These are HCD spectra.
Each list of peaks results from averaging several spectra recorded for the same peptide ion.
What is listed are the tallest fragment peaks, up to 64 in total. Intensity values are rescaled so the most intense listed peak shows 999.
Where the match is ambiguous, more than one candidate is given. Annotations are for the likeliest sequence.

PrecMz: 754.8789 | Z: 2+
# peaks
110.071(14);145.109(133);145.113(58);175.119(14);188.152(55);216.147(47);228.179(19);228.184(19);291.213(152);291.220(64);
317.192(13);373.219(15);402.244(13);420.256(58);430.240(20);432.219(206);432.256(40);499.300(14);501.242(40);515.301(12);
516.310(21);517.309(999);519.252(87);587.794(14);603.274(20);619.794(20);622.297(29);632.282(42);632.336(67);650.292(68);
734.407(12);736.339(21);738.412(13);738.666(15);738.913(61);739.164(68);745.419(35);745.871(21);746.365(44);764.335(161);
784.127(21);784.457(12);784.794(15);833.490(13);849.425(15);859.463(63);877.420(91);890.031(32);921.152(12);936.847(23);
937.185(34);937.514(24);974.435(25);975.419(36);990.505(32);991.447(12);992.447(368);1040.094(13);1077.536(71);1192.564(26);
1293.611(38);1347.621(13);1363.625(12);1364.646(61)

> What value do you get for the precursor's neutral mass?
It comes to 1507.743 Da, via (m/z − 1.00728) × 2.

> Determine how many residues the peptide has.
11 residues in total.

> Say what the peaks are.
291.213 = y1 | 420.256 = y2 | 517.309 = y3 | 632.336 = y4 | 745.419 = y5 | 859.463 = y6 | 430.240 = y6^2 | 990.505 = y7 | 1077.536 = y8 | 1192.564 = y9 | 1293.611 = y10 | 216.147 = b1 | 317.192 = b2 | 432.219 = b3 | 519.252 = b4 | 650.292 = b5 | 764.335 = b6 | 877.420 = b7 | 992.447 = b8 | 402.244 = y2-18 | 499.300 = y3-18 | 501.242 = b4-18 | 632.282 = b5-18 | 974.435 = b8-18 | 975.419 = b8-17 | 188.152 = a1 | 622.297 = a5 | 736.339 = a6 | 849.425 = a7 | 745.871 = p-18^2 | 746.365 = p-17^2 | 145.109 = tag ion

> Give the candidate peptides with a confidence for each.
[iTRAQ4plex]-ATDSMNLDPEK[iTRAQ4plex]
Reliability: high, 99%

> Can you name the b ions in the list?
b1, b2, b3, b4, b5, b6, b7 and b8.

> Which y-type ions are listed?
y1, y2, y3, y4, y5, y6, y7, y8, y9 and y10.

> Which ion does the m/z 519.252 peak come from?
m/z 519.252 = b4; the first 4 residues (ATDS), charge 1+.